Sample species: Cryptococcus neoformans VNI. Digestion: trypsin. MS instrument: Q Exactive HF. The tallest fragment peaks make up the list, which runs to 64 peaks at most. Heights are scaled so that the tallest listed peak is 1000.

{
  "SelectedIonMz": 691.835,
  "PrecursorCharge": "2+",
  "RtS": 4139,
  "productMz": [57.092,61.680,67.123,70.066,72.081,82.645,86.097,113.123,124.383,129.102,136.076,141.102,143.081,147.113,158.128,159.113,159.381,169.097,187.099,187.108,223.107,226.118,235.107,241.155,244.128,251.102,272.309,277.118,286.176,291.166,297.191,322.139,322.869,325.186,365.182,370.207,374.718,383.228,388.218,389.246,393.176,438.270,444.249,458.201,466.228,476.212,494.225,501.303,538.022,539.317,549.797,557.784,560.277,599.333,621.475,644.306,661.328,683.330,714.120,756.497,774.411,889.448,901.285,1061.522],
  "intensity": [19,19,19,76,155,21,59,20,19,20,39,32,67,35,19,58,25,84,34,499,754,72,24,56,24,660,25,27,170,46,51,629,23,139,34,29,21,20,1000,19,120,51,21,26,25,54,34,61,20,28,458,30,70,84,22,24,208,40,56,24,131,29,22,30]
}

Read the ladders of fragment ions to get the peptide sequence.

The precursor m/z of 691.835 at charge 2+ translates to a neutral mass of 1381.655 Da.

y ions read from the C-terminal end; the starting point is water plus a proton (19.018):
y1 147.113: +128.095 = K
y3 291.166: +144.053 = perhaps G + S (order unknown)
y4 388.218: +97.052 = P
y5 501.303: +113.085 = L/I
y6 661.328: +160.025 = C(+57.02)
y7 774.411: +113.083 = L/I
y8 889.448: +115.037 = D
y10 1061.522: +172.074 = perhaps A + T (order unknown)
Last y -> MH+ (whole peptide): 321.14 = unidentified residues

Reading the b ions from the N-terminus, with a proton (1.007) as the start:
b2 251.102: +250.095 = perhaps S + Y (order unknown)
b3 322.139: +71.037 = A
b4 393.176: +71.037 = A
b5 494.225: +101.049 = T

Putting the steps together: [250.095]AATDLC(+57.02)LP[144.053]K. This is not a full sequence. L is written for L/I.

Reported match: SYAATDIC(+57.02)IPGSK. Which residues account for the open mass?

250.095 Da is SY, whose residues add up to 250.095.
144.053 Da is GS, whose residues add up to 144.053.
Its calculated mass is 1381.655 Da, and the precursor gives 1381.655.

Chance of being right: 99%
Ions assigned: P immonium (70.066), L/I immonium (86.097), y1-H2O (129.102), Y immonium (136.076), int. AA (143.081), y1 (147.113), a2 (223.107), int. AAT-H2O (226.118), int. YA (235.107), int. AAT (244.128), b2 (251.102), y3 (291.166), b3 (322.139), a4 (365.182), y4-H2O (370.207), y4 (388.218), b4 (393.176), a5 (466.228), b5-H2O (476.212), b5 (494.225), y5 (501.303), y11-H2O 2+ (557.784), y6-NH3 (644.306), y6 (661.328), y7 (774.411), y8 (889.448), y10 (1061.522)